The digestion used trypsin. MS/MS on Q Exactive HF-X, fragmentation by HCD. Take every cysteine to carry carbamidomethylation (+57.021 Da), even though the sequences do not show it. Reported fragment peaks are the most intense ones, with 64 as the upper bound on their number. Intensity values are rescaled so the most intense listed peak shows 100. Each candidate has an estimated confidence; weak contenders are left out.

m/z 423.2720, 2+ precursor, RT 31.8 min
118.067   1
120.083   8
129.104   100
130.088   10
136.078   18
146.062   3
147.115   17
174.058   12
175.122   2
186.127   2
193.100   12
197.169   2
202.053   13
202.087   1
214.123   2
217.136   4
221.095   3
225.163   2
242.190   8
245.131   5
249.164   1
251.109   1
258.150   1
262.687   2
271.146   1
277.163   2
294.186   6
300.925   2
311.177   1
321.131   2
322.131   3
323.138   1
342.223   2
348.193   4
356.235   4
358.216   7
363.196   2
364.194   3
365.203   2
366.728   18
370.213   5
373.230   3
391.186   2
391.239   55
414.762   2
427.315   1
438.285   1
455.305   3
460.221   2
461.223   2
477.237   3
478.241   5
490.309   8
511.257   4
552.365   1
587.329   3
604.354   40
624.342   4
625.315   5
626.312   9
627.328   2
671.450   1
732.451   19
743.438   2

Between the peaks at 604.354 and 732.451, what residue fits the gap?
Here the gap is 128.097, a match for lysine (K) with its residue mass of 128.095.

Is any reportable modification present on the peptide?
The answer is no.

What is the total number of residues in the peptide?
Length: 7 residues.

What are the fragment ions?
120.083: immonium F | 129.104: y(1)-H2O+ | 130.088: y(1)-NH3+ | 147.115: y(1)+ | 186.127: int(NV-CO) | 214.123: int(NV) | 217.136: int(PF-CO) | 225.163: b(2)-NH3+ | 242.190: b(2)+ | 245.131: int(PF) | 294.186: y(2)+ | 311.177: int(NVP) | 356.235: b(3)+ | 358.216: y(6)-NH3++ | 366.728: y(6)++ | 373.230: y(3)-H2O+ | 391.239: y(3)+ | 414.762: precursor-NH3++ | 455.305: b(4)+ | 490.309: y(4)+ | 587.329: y(5)-NH3+ | 604.354: y(5)+ | 732.451: y(6)+

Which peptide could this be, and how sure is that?
LKNVPFK (very high)

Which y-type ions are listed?
y1, y2, y3, y4, y5 and y6.

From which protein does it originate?
Peptide ABC transporter substrate-binding protein (MX635_07640, A0AAW8R9A0, Carnobacterium divergens), residues 435 to 441; number of other genes with the same peptide: 8.